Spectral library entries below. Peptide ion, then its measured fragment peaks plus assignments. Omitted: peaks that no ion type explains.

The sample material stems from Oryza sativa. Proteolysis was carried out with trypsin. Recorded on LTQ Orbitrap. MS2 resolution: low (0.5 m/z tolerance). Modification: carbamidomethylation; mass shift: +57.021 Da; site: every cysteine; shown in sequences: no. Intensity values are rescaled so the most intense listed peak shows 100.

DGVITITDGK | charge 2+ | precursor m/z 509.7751
272.12 : 29% b3, 319.23 : 4% y3, 385.14 : 13% b4, 420.21 : 13% y4, 500.72 : 16% parent-H2O++, 533.32 : 11% y5, 581.29 : 4% b6-H2O, 599.34 : 4% b6, 634.31 : 53% y6, 729.29 : 2% y7-H2O
747.35 : 100% y7, 846.45 : 3% y8
Certainty: firm

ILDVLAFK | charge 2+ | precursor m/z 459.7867
199.03 : 10% a2, 227.17 : 20% b2, 365.49 : 5% y3, 441.36 : 4% b4, 478.40 : 4% y4, 554.59 : 2% b5, 577.34 : 6% y5, 692.42 : 100% y6, 805.57 : 8% y7
Certainty: firm

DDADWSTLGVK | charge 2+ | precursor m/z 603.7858
230.93 : 5% b2, 284.16 : 21% b3-H2O, 302.10 : 51% b3, 399.09 : 20% b4-H2O or y4-NH3, 416.42 : 26% y4, 417.04 : 39% b4, 517.44 : 18% y5, 584.97 : 100% b5-H2O, 594.59 : 30% parent-H2O++, 690.11 : 21% b6
790.20 : 39% y7, 904.31 : 18% b8, 905.31 : 57% y8, 1042.35 : 21% b10-H2O, 1060.35 : 29% b10
Certainty: firm

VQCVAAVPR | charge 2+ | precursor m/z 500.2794
211.17 : 7% b2-NH3, 228.04 : 18% b2, 254.07 : 2% y2-H2O, 272.20 : 50% y2, 371.20 : 27% y3, 372.34 : 1% y3 isotope, 386.81 : 8% y7++, 388.17 : 10% b3, 442.30 : 23% y4, 450.93 : 7% y8++
487.07 : 15% b4, 491.01 : 12% parent-H2O++, 513.40 : 31% y5, 558.21 : 6% b5, 612.33 : 32% y6, 629.17 : 15% b6, 728.13 : 37% b7, 772.42 : 100% y7, 773.43 : 4% y7 isotope, 797.34 : 5% a8
Certainty: firm